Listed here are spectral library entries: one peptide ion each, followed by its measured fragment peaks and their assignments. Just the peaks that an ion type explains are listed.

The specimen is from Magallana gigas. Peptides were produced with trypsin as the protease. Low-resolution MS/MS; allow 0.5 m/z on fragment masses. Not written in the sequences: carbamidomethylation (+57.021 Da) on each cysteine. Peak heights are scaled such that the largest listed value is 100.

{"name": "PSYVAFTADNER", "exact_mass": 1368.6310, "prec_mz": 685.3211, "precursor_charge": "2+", "mz": [852.31, 676.48, 923.39, 705.23, 604.33, 518.21, 924.36, 665.34, 1022.38, 853.33, 1023.39, 533.19], "rel_int": [100, 94, 92, 68, 64, 38, 36, 36, 34, 31, 25, 22], "ion": ["y(7)", "precursor-H2O++", "y(8)", "y(6)", "y(5)", "b(5)", "y(8) 13C", "b(6)", "y(9)", "y(7) 13C", "y(9) 13C", "y(4)"]}
Estimated probability: 0.99